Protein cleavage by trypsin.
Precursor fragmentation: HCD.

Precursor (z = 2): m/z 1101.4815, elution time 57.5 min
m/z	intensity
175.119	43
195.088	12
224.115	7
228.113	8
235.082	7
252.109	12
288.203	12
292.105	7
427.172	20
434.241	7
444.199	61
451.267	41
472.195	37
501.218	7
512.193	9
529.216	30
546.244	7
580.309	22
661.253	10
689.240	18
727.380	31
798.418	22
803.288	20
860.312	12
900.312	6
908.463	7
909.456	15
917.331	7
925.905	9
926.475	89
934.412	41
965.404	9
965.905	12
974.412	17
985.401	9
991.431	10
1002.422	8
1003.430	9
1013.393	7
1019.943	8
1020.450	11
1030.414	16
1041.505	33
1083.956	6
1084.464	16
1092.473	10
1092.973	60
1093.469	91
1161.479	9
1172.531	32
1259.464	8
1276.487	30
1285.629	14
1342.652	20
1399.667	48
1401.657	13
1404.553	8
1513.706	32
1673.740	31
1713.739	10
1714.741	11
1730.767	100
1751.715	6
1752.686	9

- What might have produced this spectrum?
  YGNHGC(+57.02)NGGLMDQAFEYIR (0.99)

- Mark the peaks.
  y1 (175.119), y2 (288.203), y3 (451.267), y4 (580.309), y5 (727.380), y6 (798.418), y7 (926.475), y8 (1041.505), y9 (1172.531), y10 (1285.629), y11 (1342.652), y12 (1399.667), y13 (1513.706), y14 (1673.740), y15 (1730.767), y16^2 (934.412), y17^2 (991.431), y18^2 (1019.943), b4 (472.195), b5 (529.216), b6 (689.240), b7 (803.288), b8 (860.312), b9 (917.331), b10 (1030.414), b12 (1276.487), b13 (1404.553), b16 (1751.715), y3-17 (434.241), y7-18 (908.463), y7-17 (909.456), y15-17 (1713.739), y16-17^2 (925.905), b5-17 (512.193), b9-17 (900.312), b10-17 (1013.393), b12-17 (1259.464), a4 (444.199), a5 (501.218), a6 (661.253), a10 (1002.422), parent-18^2 (1092.473), parent-17^2 (1092.973), internal HG (195.088), internal NH-28 (224.115), internal NH (252.109), a10+i (1003.430), y18^2+i (1020.450), parent-17^2+i (1093.469), y15-17+i (1714.741)

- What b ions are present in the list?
  b4, b5, b6, b7, b8, b9, b10, b12, b13 and b16.

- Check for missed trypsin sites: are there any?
  There are none.